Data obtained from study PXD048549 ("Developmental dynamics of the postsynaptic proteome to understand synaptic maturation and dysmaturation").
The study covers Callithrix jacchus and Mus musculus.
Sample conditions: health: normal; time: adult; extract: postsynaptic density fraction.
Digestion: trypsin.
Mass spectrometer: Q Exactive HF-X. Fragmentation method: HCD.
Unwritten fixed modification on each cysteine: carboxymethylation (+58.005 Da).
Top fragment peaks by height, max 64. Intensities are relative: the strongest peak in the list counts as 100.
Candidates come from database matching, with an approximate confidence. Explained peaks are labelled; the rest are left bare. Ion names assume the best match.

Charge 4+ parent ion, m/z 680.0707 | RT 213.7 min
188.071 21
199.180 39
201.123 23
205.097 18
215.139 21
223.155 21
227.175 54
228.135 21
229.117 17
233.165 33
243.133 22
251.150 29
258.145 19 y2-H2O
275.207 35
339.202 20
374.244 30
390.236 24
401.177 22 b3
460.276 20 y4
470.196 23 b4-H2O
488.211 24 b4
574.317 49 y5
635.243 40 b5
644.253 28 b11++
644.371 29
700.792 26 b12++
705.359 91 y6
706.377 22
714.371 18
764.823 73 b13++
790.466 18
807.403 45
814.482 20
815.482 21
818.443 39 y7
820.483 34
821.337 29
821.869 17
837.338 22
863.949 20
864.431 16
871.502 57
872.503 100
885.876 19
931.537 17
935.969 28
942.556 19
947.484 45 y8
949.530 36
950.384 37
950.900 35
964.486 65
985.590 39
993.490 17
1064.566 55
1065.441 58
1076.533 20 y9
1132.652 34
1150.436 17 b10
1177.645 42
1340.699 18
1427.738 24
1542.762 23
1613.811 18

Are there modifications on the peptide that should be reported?
Affirmative: oxidation on M5.

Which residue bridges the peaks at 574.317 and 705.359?
Between the peaks lies a gap of 131.042, matching methionine (M), for which the residue mass is 131.040.

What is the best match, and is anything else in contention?
REDSM(+15.99)ADNSQHLQIEELMNALEK [confident]
Another precursor seems to contribute: LGGSLADSYLDEGFLLDKK, charge 3, m/z 681.02; its peaks: b3 228.135, y2 275.207, y3 390.236, y8 949.530, y9 1064.566, y10 1177.645, y11 1340.699, y12 1427.738, y13 1542.762, y14 1613.811